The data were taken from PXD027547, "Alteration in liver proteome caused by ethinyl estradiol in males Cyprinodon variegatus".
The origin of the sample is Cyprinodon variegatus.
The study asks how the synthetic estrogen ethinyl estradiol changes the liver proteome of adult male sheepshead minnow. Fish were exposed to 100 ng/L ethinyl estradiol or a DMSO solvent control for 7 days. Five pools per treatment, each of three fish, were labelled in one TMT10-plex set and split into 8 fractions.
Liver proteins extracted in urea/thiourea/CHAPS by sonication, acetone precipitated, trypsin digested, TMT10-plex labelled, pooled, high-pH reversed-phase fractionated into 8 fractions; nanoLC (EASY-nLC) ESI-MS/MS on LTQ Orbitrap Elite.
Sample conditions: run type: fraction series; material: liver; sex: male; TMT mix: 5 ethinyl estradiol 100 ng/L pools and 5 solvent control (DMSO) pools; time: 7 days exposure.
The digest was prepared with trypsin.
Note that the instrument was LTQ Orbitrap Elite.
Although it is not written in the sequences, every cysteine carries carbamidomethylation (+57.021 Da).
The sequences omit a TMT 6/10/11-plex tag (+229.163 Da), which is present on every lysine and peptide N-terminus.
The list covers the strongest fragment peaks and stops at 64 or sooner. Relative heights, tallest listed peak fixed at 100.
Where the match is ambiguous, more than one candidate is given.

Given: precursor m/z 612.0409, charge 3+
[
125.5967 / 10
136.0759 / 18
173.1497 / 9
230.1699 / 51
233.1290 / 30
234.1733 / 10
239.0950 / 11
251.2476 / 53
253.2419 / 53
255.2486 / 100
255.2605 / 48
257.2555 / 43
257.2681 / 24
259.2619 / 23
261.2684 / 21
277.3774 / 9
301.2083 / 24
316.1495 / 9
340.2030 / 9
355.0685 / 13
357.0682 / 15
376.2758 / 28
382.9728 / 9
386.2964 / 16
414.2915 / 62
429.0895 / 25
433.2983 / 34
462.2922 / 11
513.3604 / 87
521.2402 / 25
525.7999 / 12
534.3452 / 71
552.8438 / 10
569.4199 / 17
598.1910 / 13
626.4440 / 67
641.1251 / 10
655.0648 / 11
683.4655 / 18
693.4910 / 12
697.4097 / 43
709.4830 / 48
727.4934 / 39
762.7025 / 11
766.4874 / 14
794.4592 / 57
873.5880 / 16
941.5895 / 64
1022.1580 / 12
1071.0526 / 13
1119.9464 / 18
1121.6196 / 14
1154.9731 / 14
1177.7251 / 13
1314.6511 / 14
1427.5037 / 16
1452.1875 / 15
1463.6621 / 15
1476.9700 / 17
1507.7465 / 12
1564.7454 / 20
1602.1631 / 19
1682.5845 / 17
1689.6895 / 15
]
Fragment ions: {"b3": 513.3604, "y3": 534.3452, "b4": 626.4440, "b7": 941.5895, "b2": 414.2915, "y5": 794.4592, "tag ion": 230.1699, "b5-H2O": 709.4830, "y4": 697.4097, "b5": 727.4934, "y2": 433.2983, "y1": 376.2758, "b1": 301.2083, "imm(Y)": 136.0759, "a2": 386.2964, "int(TVD)": 316.1495, "y4-H2O^2": 340.2030}
Possible sequences:
1) ALVLTVDVPYTGK | 99%
Precursor mass error: -0.5 ppm | Bond coverage: 11 of 12 | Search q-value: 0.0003 | Neutral mass: 1833.101 Da | Order taken from the database: V6-D7